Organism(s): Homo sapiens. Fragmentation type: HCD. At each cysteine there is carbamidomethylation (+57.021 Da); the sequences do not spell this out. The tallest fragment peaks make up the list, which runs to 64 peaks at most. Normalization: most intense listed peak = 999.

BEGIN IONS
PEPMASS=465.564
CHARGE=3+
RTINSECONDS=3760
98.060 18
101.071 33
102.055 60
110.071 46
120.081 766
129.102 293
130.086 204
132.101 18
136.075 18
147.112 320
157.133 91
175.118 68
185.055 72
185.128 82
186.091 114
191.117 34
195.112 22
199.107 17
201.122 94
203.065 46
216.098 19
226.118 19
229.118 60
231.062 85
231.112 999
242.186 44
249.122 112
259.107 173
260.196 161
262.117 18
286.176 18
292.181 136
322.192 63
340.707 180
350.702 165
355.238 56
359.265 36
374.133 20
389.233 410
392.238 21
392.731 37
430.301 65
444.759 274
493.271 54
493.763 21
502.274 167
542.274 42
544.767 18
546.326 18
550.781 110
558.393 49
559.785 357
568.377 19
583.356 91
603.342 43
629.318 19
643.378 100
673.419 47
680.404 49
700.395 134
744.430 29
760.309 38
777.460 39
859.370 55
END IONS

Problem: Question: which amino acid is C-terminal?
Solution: It is lysine (K).

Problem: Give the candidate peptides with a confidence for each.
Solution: EFDDSQDKAVLK 0.99

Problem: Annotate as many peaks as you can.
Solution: imm(F) = 120.081, y10^2 = 559.785, y1 = 147.112, y1-H2O = 129.102, y8^2 = 444.759, y1-NH3 = 130.086, b2-H2O = 259.107, y9^2 = 502.274, y2 = 260.196, a2 = 249.122, y10-H2O^2 = 550.781, int. DD = 231.062, int. DS-H2O = 185.055, y4 = 430.301, a1 = 102.055, y9-H2O^2 = 493.271, y5 = 558.393, y6 = 673.419, int. DS = 203.065, y2-H2O = 242.186, y7-NH3^2 = 392.731, y3 = 359.265, imm(Q) = 101.071, y7-H2O^2 = 392.238, y9-NH3^2 = 493.763, b3-H2O = 374.133, int. SQ = 216.098

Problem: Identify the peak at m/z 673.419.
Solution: m/z: 673.419 | Ion: y6 | Description: the last 6 residues (DKAVLK), charge 1+

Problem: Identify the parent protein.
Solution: Carbonic anhydrase 2 (CA2, P00918), residues 69 to 80.

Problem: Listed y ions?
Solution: y1, y2, y3, y4, y5, y6, y8, y9 and y10.